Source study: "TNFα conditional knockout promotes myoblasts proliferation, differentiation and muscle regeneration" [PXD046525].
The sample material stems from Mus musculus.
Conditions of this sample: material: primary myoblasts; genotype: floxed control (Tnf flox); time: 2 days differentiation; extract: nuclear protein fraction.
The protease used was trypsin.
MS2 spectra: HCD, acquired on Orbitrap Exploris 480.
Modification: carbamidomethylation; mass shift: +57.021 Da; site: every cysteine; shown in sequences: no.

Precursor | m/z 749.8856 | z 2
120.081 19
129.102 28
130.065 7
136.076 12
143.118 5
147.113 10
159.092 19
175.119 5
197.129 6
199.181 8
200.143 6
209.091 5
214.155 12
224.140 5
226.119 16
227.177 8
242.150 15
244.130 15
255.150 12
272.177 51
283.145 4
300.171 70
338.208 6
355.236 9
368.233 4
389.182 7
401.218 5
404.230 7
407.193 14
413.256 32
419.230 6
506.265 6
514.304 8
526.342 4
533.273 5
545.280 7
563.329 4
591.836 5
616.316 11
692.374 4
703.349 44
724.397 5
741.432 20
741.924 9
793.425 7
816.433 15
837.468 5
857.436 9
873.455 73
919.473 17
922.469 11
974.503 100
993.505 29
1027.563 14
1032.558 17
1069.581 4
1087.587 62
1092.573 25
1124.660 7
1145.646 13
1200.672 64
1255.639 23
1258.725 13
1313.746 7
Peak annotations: 120.081 -> imm. F, 129.102 -> y1-H2O, 136.076 -> imm. Y, 147.113 -> y1, 159.092 -> imm. W, 226.119 -> b2-H2O, 244.130 -> b2, 389.182 -> b3-H2O, 404.230 -> y3, 407.193 -> b3, 506.265 -> b4, 533.273 -> y4, 692.374 -> y11 2+, 793.425 -> y6, 922.469 -> y7, 993.505 -> y8, 1092.573 -> y9, 1255.639 -> y10
Peptide matches:
- DKYVAEFLEWAK | confident, 99%
Modifications: none; Molecular formula: C72H103N15O20; Calculated mass: 1497.7504 Da; Share of listed intensity explained: 24%; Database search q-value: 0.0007; Protein: Serine/threonine-protein kinase MRCK beta (Cdc42bpb, Q7TT50); Residues: 49-60; Protein's organism: Mus musculus; Measured neutral mass: 1497.757 Da